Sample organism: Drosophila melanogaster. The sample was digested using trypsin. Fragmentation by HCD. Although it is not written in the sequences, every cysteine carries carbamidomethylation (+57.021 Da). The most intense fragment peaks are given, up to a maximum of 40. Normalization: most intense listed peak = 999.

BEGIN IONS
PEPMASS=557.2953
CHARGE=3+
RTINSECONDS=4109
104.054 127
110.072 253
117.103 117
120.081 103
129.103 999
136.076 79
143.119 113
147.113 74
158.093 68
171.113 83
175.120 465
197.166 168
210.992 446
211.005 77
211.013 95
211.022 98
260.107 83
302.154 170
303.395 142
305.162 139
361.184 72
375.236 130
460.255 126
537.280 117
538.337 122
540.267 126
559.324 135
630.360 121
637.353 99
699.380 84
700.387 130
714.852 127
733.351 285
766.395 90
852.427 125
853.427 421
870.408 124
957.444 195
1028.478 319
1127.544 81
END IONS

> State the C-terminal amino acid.
R, arginine.

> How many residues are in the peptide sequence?
15 residues in total.

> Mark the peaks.
104.05: imm M, 110.07: imm H, 158.09: y1-NH3, 175.12: y1, 302.15: int GIM, 375.24: y3, 714.85: y13(2+), 733.35: y6, 870.41: y7, 957.44: y8, 1028.48: y9, 1127.54: y10

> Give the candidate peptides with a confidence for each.
KIGIMVASHNEDTVR (0.99)